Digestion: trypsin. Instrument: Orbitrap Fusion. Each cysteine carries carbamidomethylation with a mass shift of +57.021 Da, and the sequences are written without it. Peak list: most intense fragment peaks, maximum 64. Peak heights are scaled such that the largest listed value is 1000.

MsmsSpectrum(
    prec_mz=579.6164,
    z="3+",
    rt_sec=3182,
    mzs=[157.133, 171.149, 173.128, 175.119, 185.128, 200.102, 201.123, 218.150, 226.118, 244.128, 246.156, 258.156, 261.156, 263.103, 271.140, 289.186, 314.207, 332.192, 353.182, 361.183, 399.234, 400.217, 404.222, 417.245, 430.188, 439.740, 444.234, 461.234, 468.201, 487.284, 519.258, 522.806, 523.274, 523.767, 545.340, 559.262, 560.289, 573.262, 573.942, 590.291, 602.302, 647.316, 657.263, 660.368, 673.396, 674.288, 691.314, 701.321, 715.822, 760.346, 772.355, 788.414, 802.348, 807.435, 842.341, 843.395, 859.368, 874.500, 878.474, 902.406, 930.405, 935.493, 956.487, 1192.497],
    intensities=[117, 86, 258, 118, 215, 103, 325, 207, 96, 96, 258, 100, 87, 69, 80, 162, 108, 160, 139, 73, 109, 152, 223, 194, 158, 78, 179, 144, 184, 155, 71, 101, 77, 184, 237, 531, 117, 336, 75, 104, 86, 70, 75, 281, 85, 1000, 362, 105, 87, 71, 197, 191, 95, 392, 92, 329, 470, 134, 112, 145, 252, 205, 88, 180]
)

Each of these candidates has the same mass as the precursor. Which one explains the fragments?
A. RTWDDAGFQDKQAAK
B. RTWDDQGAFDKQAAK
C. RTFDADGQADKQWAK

B fits best.

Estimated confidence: 0.99
Identified fragments: 200.102 -> int QA, 201.123 -> y2-NH3+, 218.150 -> y2+, 244.128 -> int DK, 258.156 -> b2+, 263.103 -> int FD, 271.140 -> int QAA, 289.186 -> y3+, 399.234 -> y4-H2O+, 400.217 -> y4-NH3+, 404.222 -> y7++, 417.245 -> y4+, 430.188 -> b7++, 439.740 -> y8++, 444.234 -> b3+, 519.258 -> int FDKQ, 523.274 -> y10-H2O++, 523.767 -> y10-NH3++, 545.340 -> y5+, 559.262 -> b4+, 573.942 -> parent-NH3+++, 657.263 -> b5-NH3+, 660.368 -> y6+, 674.288 -> b5+, 715.822 -> b12-H2O++, 760.346 -> b13++, 802.348 -> b6+, 807.435 -> y7+, 842.341 -> b7-NH3+, 859.368 -> b7+, 878.474 -> y8+, 902.406 -> a8+, 930.405 -> b8+, 935.493 -> y9+, 1192.497 -> b10+
Likely interfering peptide: SLIAAQPDDAR, 2+, precursor 578.80. Ions: 175.119 -> y1+, 246.156 -> y2+, 314.207 -> b3+, 361.183 -> y3+, 573.262 -> y5+, 701.321 -> y6+, 772.355 -> y7+, 843.395 -> y8+